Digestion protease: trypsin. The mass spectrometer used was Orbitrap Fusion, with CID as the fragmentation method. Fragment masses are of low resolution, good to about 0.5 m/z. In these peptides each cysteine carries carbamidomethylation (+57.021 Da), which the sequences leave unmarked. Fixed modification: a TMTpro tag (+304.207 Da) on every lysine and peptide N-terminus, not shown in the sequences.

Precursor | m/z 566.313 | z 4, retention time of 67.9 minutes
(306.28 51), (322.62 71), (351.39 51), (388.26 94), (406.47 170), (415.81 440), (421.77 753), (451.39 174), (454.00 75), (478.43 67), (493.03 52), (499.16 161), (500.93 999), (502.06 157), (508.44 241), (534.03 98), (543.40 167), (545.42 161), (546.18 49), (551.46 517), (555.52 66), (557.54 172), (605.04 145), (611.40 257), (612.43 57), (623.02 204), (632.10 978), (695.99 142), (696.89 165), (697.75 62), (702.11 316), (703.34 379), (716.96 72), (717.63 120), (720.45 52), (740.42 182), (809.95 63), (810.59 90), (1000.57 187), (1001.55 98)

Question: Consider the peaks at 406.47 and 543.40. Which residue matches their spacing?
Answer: That is a gap of 136.93, so it matches histidine (H) (residue mass 137.06).

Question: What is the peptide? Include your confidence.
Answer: THTGEKPYECK
How sure: confident
Could also be: none

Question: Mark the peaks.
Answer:
  306.28 y2(2+)
  351.39 b4(2+)
  406.47 b1
  415.81 b5(2+)
  421.77 b6(3+)
  451.39 y1
  454.00 b7(3+)
  478.43 y6(3+)
  500.93 y5(2+)
  508.44 b8(3+)
  543.40 b2
  551.46 b9(3+)
  605.04 b10(3+)
  611.40 y2
  612.43 y2 iso1
  623.02 b6-18(2+)
  632.10 b6(2+)
  716.96 y6(2+)
  740.42 y3
  809.95 y8(2+)
  1000.57 y5
  1001.55 y5 iso1

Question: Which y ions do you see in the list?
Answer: y1, y2, y3, y5, y6 and y8.

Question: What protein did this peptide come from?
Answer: Zinc finger protein 121 (ZNF121, P58317), residues 165 to 175; the same sequence is also encoded elsewhere (other genes: 48).

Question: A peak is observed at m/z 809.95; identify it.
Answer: m/z 809.95 represents y8(2+), namely the last 8 residues (GEKPYECK), charge 2+.

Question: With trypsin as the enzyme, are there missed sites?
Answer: No.